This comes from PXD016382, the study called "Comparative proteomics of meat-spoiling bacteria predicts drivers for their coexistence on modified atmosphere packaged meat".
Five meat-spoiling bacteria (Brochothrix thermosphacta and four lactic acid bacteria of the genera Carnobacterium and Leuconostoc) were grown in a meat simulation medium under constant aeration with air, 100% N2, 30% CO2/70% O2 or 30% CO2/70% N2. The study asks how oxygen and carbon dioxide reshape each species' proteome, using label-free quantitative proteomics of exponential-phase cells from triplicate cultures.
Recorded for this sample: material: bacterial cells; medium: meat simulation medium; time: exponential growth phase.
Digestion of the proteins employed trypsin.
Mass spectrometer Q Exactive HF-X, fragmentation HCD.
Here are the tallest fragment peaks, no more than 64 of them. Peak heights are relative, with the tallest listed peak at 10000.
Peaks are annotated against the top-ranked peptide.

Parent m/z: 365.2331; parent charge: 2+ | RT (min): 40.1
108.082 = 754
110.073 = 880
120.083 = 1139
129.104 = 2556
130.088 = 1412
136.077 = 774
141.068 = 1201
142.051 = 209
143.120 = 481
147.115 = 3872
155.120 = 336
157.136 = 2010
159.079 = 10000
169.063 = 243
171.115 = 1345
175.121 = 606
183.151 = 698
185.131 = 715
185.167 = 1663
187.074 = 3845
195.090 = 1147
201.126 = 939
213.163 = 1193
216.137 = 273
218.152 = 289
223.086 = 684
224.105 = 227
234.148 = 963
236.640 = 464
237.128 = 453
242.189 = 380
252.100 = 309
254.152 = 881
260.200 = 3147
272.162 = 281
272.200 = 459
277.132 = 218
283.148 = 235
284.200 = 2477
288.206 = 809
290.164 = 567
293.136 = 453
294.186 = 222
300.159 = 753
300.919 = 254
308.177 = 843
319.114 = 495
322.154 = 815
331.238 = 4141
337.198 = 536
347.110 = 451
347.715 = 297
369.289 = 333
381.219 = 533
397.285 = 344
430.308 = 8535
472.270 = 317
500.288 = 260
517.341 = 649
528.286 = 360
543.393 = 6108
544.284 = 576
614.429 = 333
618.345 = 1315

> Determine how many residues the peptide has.
7 amino acid residues.

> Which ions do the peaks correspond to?
147.12  y1 +K
260.20  y2 +L
331.24  y3 +A
430.31  y4 +V
543.39  y5 +I
272.20  y5++
614.43  y6 +A
187.07  b2 +DA
300.16  b3 +I
129.10  y1-H2O
130.09  y1-NH3
242.19  y2-H2O
169.06  b2-H2O
381.22  b4-H2O
159.08  a2
272.16  a3
143.12  int(VA-CO)
157.14  int(AI-CO)
171.12  int(VA)
185.13  int(AI)
185.17  int(IV-CO)
213.16  int(IV)
284.20  int(AIV)
397.29  int(IVAL)

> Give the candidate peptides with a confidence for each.
  DAIVALK (99%)